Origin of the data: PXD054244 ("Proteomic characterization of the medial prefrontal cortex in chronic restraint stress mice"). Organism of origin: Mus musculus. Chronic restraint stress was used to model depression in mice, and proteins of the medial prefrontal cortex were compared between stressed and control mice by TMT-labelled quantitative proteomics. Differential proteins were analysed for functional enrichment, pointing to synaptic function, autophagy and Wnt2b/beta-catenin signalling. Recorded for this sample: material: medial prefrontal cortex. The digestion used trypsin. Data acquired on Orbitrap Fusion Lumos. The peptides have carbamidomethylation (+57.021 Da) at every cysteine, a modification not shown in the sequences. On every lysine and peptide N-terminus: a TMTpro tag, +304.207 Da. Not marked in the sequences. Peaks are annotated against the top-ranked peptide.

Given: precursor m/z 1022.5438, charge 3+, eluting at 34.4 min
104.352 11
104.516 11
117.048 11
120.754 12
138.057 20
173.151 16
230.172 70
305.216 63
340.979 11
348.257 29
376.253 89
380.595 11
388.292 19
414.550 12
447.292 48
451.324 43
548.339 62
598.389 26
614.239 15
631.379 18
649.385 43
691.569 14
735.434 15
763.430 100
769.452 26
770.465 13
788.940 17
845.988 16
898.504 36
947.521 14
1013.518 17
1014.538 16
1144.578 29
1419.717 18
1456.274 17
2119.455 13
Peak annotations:
* 763.430 = b_5+
* 376.253 = b_1+
* 305.216 = whole tag
* 548.339 = b_3+
* 447.292 = b_2+
* 451.324 = y_1+
* 649.385 = b_4+
* 898.504 = y_5+
* 348.257 = a_1+
* 1144.578 = y_7+
* 598.389 = y_2+
* 769.452 = y_4+
* 631.379 = b_4-H2O+
* 788.940 = y_8++
* 1013.518 = y_6+
* 735.434 = a_5+
* 947.521 = b_7+
First choice: AATTNPSQGEDLKMDEGNFK, 99%
Modified residues: only the fixed ones; Elemental formula: C113[13C]21H216N28[15N]6O44S; Precursor mass error: +4.5 ppm; Share of listed intensity explained: 67%; Bonds covered: 13 of 19; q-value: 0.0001; Protein match: Neural cell adhesion molecule 1 (Ncam1, P13595); Position in protein: 1010-1029; Species: Mus musculus; Neutral mass: 3064.610 Da; Order taken from the database: P6-S7, Q8-L12, G17-N18